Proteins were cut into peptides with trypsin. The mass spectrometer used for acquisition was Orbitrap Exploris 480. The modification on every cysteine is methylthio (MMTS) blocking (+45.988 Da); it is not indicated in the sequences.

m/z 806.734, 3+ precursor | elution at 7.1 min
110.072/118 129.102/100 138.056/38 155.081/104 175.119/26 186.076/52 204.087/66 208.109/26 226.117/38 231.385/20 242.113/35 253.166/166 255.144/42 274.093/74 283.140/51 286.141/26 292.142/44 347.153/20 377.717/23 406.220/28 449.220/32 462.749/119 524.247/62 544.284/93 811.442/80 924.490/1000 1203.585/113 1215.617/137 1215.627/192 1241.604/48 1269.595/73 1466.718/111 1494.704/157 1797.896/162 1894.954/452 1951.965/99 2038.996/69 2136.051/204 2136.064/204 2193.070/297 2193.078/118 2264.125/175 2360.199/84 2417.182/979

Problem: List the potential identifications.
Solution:
1) GPAGPSGPPGKDGQPGHP[Oxidation]GPIGPAGSR (fairly high, 90%)

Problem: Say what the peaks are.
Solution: 110.072 immonium H, 155.081 b2, 175.119 y1, 208.109 b3-H2O, 226.117 b3, 242.113 internal GPS, 255.144 a4, 283.140 b4, 292.142 internal PGH, 377.717 y8++, 406.220 y9++, 449.220 b6-H2O, 462.749 y10++, 524.247 b7, 544.284 y6, 811.442 y9, 924.490 y10, 1203.585 b14, 1215.627 y13, 1466.718 a17, 1494.704 b17, 1797.896 y19, 1894.954 y20, 1951.965 y21, 2038.996 y22, 2136.064 y23, 2193.078 y24, 2264.125 y25

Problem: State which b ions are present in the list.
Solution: b2, b3, b4, b7, b14 and b17.

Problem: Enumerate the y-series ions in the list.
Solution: y1, y6, y8, y9, y10, y13, y19, y20, y21, y22, y23, y24 and y25.

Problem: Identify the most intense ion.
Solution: The identity of the m/z 924.490 peak is y10: the last 10 residues (PGPIGPAGSR), charge 1+.